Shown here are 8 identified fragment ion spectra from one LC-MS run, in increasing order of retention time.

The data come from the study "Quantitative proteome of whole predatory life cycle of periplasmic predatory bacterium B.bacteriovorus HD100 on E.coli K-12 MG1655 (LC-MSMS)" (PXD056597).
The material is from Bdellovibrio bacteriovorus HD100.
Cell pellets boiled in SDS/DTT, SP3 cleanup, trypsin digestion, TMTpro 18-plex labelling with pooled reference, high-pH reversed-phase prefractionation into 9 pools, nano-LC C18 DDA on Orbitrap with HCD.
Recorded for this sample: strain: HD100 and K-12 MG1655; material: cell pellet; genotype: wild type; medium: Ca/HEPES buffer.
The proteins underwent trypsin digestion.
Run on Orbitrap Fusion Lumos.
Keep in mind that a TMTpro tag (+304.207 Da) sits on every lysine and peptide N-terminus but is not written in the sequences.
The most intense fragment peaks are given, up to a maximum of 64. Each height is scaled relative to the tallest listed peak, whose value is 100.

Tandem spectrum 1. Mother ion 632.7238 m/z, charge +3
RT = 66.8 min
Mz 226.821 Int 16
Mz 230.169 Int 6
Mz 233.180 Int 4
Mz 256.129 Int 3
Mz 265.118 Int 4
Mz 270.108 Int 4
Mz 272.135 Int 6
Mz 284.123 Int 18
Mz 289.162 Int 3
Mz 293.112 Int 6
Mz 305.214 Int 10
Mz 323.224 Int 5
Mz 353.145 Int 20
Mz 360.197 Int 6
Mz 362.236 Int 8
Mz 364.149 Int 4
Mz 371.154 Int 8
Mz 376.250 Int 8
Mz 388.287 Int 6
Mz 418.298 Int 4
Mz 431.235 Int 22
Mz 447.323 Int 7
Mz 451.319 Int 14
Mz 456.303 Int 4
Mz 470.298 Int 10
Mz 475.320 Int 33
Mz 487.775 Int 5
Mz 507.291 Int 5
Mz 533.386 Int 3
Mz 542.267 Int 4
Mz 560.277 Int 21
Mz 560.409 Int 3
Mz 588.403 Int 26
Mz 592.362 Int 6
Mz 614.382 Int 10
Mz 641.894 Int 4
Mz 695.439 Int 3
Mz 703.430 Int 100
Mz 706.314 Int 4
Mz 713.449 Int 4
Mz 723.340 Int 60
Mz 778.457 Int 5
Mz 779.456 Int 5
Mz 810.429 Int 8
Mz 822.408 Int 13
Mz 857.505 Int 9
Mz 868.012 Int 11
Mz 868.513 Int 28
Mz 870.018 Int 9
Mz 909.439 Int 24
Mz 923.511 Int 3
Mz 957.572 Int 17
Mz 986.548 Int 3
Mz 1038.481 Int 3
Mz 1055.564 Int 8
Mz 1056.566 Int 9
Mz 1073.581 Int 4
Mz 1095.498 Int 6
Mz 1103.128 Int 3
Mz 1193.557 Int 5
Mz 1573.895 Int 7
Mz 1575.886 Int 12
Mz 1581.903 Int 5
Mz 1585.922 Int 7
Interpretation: AMKPFVYK (prob. 90%)
Modifications: only the fixed ones
Chemical formula: C72[13C]21H149N13[15N]6O19S
Error: -1.5 ppm
Bond coverage: 6 of 7
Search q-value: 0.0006
Identified fragments:
ion	m/z
y(1)	451.32
y(2)	614.38
y(3)	713.45
y(5)	957.57
y(6) 2+	695.44
b(1)	376.25
b(2)	507.29
b(3) 2+	470.30
b(5) 2+	592.36
b(6) 2+	641.89
cleaved tag	305.21
Likely interfering peptide: GLIDPGESVYEAANR, 3+, precursor 632.33. Ions: y(2) 289.16, y(3) 360.20, y(4) 431.24, b(2) 475.32, y(5) 560.28, b(3) 588.40, b(4) 703.43, y(6) 723.34, y(7) 822.41, b(6) 857.51, y(8) 909.44, b(7) 986.55, y(9) 1038.48, b(8) 1073.58, y(10) 1095.50

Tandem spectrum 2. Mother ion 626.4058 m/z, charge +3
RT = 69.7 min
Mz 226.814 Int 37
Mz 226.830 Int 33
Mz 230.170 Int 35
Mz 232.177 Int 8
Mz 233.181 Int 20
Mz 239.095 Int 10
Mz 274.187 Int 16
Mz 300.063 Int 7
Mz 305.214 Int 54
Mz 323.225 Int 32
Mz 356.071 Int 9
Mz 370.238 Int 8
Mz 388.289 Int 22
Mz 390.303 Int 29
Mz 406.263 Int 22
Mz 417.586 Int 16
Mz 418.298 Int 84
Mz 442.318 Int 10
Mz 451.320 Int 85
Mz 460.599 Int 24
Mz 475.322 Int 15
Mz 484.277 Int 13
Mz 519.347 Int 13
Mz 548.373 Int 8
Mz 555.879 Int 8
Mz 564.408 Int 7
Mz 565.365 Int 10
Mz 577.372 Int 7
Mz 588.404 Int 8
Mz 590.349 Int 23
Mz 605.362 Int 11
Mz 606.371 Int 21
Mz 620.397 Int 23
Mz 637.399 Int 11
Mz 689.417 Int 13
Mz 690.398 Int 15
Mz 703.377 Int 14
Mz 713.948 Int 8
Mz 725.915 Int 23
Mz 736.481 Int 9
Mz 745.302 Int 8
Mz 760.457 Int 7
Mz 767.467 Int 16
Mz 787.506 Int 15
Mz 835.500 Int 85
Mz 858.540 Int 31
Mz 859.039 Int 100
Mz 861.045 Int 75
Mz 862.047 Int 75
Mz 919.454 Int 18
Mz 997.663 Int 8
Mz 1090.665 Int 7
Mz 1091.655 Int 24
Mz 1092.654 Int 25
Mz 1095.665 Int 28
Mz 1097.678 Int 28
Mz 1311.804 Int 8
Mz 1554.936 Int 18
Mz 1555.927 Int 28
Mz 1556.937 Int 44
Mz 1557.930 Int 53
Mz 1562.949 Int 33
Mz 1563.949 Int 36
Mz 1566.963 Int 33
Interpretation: TLTFLNKK (prob. 90%)
Modifications: only the fixed ones
Chemical formula: C69[13C]21H152N14[15N]6O21
Error: -0.6 ppm
Bond coverage: 7 of 7
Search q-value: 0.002
Identified fragments:
ion	m/z
y(1)	451.32
y(2) 2+	442.32
y(3)	997.66
y(4) 2+	555.88
y(7) 2+	736.48
b(1)	406.26
b(2)	519.35
b(3)	620.40
b(4)	767.47
b(7) 2+	713.95
cleaved tag	305.21

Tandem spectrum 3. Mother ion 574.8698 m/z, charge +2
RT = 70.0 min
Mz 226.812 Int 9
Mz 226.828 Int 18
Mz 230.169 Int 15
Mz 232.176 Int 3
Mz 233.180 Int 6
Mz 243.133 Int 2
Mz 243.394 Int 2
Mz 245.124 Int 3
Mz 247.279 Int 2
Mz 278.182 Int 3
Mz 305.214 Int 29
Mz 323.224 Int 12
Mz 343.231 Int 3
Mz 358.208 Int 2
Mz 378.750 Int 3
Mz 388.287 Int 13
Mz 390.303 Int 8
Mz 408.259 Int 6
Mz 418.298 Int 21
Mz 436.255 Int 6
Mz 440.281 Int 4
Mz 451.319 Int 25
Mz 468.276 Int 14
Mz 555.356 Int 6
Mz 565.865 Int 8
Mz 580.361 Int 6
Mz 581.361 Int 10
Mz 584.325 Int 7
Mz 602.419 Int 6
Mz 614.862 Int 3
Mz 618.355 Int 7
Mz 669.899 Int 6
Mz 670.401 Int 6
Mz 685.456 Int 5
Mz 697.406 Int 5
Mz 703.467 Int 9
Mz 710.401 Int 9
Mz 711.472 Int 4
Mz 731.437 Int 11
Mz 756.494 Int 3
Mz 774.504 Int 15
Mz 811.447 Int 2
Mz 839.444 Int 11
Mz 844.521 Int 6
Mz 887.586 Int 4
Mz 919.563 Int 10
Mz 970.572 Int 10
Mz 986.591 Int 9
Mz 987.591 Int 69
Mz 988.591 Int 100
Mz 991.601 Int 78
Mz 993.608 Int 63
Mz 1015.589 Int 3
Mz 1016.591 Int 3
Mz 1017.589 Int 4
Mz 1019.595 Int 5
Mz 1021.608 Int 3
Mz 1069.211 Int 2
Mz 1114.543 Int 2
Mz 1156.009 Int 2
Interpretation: ILATALSR (prob. 90%)
Modifications: only the fixed ones
Chemical formula: C45[13C]7H94N12[15N]2O14
Error: +0.1 ppm
Bond coverage: 6 of 7
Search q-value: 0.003
Identified fragments:
ion	m/z
y(6)	618.36
y(7)	731.44
b(1)	418.30
b(3)	602.42
b(4)	703.47
b(5)	774.50
b(6)	887.59
y(2)-NH3	245.12
y(3)-NH3	358.21
b(4)-H2O	685.46
b(5)-H2O	756.49
a(1)	390.30
precursor-H2O 2+	565.87
cleaved tag	305.21

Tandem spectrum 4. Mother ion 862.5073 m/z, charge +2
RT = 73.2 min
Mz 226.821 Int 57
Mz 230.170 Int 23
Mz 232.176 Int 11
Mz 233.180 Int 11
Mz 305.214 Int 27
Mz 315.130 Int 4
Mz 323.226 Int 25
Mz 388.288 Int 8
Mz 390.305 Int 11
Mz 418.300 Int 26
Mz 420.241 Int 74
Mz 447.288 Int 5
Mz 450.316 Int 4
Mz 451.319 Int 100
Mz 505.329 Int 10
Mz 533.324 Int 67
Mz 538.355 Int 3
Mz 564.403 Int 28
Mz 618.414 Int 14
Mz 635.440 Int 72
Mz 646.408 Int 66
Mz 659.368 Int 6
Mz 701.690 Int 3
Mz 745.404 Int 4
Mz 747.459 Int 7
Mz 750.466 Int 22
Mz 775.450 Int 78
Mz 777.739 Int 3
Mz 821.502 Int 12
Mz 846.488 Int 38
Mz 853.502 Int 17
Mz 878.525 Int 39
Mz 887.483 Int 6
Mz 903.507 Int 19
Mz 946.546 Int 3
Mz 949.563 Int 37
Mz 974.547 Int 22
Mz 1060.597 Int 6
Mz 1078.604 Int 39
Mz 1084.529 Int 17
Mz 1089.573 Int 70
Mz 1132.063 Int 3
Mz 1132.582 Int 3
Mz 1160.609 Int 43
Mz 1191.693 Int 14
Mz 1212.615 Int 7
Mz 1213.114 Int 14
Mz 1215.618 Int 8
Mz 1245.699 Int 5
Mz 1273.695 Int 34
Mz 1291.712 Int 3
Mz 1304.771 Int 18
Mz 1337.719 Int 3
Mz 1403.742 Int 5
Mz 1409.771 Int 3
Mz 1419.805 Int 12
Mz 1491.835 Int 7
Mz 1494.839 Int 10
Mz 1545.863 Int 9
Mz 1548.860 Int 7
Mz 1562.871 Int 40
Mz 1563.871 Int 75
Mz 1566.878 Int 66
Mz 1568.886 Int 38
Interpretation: DLIEAGADAIK (prob. 99%)
Modifications: only the fixed ones
Chemical formula: C64[13C]14H132N14[15N]4O24
Error: -0.7 ppm
Bond coverage: 10 of 10
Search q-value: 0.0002
Identified fragments:
ion	m/z
y(1)	451.32
y(2)	564.40
y(3)	635.44
y(4)	750.47
y(5)	821.50
y(6)	878.53
y(7)	949.56
y(8)	1078.60
y(9)	1191.69
y(10)	1304.77
b(1)	420.24
b(2)	533.32
b(3)	646.41
b(4)	775.45
b(5)	846.49
b(6)	903.51
b(7)	974.55
b(8)	1089.57
b(9)	1160.61
b(10)	1273.70
y(8)-H2O	1060.60
a(2)	505.33
a(3)	618.41
a(4)	747.46
a(7)	946.55
a(10)	1245.70
precursor-H2O 2+	853.50
AGAD internal	315.13
cleaved tag	305.21

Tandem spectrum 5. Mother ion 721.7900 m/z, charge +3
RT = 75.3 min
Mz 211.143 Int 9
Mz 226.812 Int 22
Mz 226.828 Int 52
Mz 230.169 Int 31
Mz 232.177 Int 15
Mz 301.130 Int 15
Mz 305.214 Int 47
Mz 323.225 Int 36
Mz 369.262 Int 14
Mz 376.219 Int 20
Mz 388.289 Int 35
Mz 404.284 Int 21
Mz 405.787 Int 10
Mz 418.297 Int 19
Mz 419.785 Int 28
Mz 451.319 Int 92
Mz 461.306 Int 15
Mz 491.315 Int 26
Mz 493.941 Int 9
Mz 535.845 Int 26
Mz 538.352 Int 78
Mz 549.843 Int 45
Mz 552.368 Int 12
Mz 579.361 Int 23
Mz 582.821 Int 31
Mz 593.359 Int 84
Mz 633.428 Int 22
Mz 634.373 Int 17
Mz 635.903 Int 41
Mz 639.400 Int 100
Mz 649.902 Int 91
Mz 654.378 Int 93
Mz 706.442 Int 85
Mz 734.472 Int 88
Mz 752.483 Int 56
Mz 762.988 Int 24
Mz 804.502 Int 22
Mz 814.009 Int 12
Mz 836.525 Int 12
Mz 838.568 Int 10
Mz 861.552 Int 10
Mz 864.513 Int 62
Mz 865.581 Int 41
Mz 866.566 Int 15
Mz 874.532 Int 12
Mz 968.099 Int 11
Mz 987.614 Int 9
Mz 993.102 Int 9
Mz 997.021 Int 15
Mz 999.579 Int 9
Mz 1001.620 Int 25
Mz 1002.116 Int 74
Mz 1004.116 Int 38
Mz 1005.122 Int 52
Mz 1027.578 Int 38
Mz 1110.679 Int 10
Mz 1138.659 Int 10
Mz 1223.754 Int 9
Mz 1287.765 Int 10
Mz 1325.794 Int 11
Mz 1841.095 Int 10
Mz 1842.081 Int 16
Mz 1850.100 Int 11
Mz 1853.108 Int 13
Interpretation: KTPYSILLTSK (prob. 99%)
Modifications: only the fixed ones
Chemical formula: C82[13C]21H174N16[15N]6O26
Error: -0.7 ppm
Bond coverage: 9 of 10
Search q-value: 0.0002
Identified fragments:
ion	m/z
y(1)	451.32
y(2)	538.35
y(3)	639.40
y(4)	752.48
y(9)	1325.79
b(1) 2+	369.26
b(2)	838.57
b(2) 2+	419.79
b(4) 2+	549.84
b(5) 2+	593.36
b(6) 2+	649.90
b(7) 2+	706.44
b(8) 2+	762.99
y(4)-H2O	734.47
b(9)-H2O 2+	804.50
cleaved tag	305.21

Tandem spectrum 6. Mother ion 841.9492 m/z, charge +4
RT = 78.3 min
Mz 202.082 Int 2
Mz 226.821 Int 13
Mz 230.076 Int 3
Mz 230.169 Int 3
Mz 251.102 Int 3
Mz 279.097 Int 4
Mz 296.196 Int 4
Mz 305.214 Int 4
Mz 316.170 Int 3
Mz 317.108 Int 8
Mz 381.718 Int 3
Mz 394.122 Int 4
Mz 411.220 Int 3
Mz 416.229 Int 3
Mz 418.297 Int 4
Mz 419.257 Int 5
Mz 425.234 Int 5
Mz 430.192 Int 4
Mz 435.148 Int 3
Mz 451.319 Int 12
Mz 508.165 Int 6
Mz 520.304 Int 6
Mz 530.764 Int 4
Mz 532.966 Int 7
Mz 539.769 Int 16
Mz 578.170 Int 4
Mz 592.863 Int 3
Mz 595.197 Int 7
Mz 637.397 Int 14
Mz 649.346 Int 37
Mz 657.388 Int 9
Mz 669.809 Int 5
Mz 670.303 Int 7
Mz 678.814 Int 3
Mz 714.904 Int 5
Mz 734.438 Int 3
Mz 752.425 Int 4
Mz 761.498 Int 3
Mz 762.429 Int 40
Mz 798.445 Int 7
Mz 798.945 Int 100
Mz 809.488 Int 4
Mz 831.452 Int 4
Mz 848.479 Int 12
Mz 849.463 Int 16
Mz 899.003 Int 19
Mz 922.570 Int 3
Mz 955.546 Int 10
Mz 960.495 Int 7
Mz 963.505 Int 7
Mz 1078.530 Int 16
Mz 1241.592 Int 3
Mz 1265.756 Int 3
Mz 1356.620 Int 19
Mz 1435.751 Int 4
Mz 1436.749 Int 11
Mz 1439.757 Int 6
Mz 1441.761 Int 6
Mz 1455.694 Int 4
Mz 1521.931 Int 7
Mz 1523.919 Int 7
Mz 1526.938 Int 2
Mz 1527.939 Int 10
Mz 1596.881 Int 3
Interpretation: NTELSNDYDVLTVPADEKDWK (prob. 99%)
Modifications: only the fixed ones
Chemical formula: C131[13C]21H237N29[15N]6O49
Error: +0.6 ppm
Bond coverage: 19 of 20
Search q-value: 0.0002
Identified fragments:
ion	m/z
y(1)	451.32
y(2)	637.40
y(3)	752.43
y(4) 2+	592.86
y(5) 2+	657.39
y(6) 2+	714.90
y(8)	1596.88
y(8) 2+	798.95
y(8) 3+	532.97
y(9) 2+	848.48
y(10) 2+	899.00
y(11) 2+	955.55
b(1)	419.26
b(2)	520.30
b(3)	649.35
b(4)	762.43
b(5)	849.46
b(6)	963.51
b(7)	1078.53
b(8)	1241.59
b(9)	1356.62
b(10)	1455.69
b(5)-H2O	831.45
a(4)	734.44
SN internal	202.08
ND internal	230.08
DY-CO internal	251.10
DY internal	279.10
SND internal	317.11
DYD internal	394.12
LSND internal	430.19
NDYD internal	508.17
PADEKD internal	960.50
cleaved tag	305.21

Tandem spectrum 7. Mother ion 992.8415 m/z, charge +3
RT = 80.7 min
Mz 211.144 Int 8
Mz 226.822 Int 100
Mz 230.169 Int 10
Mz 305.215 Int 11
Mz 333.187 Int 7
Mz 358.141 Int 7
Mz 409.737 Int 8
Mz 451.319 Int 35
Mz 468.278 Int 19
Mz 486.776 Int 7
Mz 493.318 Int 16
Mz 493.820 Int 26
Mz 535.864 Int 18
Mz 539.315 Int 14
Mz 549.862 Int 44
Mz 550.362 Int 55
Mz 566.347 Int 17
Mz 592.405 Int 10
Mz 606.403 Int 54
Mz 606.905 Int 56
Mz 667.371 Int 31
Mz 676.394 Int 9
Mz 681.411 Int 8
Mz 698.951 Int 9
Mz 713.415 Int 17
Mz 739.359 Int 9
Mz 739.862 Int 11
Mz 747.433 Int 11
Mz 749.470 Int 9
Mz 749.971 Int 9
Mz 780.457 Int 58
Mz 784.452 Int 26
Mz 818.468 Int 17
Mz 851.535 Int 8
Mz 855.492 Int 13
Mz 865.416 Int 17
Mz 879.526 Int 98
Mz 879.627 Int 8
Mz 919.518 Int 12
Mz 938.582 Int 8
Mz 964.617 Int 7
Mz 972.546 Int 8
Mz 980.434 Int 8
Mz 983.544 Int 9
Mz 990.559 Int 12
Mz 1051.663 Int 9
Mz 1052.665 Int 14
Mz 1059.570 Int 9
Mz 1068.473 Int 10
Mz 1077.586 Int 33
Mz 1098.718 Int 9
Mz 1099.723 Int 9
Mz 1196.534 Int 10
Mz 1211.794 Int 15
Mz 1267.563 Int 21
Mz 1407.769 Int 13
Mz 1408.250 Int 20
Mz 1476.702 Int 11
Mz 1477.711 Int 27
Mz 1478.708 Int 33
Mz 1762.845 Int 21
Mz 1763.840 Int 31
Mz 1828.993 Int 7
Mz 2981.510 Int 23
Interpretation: TQAAAATASPMETEESLQAAFDK (prob. 99%)
Modifications: only the fixed ones
Chemical formula: C115[13C]14H208N28[15N]4O45S
Error: -0.6 ppm
Bond coverage: 12 of 22
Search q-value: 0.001
Identified fragments:
ion	m/z
y(1)	451.32
y(2)	566.35
y(3)	713.42
y(4)	784.45
y(5)	855.49
y(6)	983.54
b(4)	676.39
b(5)	747.43
b(6)	818.47
b(7)	919.52
b(8)	990.56
b(9)	1077.59
b(8)-H2O	972.55
b(9)-H2O	1059.57
cleaved tag	305.22
Likely interfering peptide: KFTLLPSTPLAQSDFQQESAR, 3+, precursor 991.55. Ions: y(3) 333.19, y(7) 865.42, b(4) 1098.72, b(5) 1211.79, y(13) 1476.70

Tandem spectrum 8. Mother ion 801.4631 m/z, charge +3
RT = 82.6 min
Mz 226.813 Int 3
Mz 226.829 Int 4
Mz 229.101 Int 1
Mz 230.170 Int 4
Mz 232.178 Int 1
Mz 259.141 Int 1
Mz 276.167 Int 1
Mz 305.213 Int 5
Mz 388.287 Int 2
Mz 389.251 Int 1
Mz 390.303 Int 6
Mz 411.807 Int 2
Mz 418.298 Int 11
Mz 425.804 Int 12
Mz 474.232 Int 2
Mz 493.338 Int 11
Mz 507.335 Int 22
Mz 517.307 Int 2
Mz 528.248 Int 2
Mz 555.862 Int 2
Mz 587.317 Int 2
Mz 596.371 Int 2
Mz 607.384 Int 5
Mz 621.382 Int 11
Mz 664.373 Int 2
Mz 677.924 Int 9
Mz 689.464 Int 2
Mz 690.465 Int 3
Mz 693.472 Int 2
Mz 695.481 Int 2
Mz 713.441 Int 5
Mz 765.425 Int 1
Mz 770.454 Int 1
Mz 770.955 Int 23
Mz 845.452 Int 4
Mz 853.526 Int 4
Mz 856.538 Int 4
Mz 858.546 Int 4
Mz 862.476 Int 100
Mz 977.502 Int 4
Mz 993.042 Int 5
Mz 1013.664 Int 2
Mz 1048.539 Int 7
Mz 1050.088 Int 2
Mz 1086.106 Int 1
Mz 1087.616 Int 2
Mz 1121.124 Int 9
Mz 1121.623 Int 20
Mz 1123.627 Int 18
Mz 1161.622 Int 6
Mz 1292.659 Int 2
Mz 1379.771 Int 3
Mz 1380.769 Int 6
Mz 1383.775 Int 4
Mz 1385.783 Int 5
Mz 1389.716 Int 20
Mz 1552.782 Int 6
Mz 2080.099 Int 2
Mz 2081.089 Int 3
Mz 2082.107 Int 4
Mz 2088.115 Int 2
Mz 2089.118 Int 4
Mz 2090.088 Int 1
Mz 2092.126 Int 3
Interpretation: IKYPMLADPTFQLTR (prob. 99%)
Modifications: only the fixed ones
Chemical formula: C99[13C]14H182N22[15N]4O28S
Error: -0.6 ppm
Bond coverage: 13 of 14
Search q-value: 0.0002
Identified fragments:
ion	m/z
y(2)	276.17
y(3)	389.25
y(4)	517.31
y(5)	664.37
y(6)	765.43
y(7)	862.48
y(8)	977.50
y(9)	1048.54
y(10)	1161.62
y(11)	1292.66
y(12)	1389.72
y(13)	1552.78
y(14) 2+	993.04
b(1)	418.30
b(2) 2+	425.80
b(3)	1013.66
b(3) 2+	507.34
b(4) 2+	555.86
b(5) 2+	621.38
b(6) 2+	677.92
b(7) 2+	713.44
b(8) 2+	770.96
y(2)-NH3	259.14
y(7)-NH3	845.45
a(1)	390.30
PM internal	229.10
PTFQ internal	474.23
PMLAD internal	528.25
PTFQL internal	587.32
KY internal	596.37
cleaved tag	305.21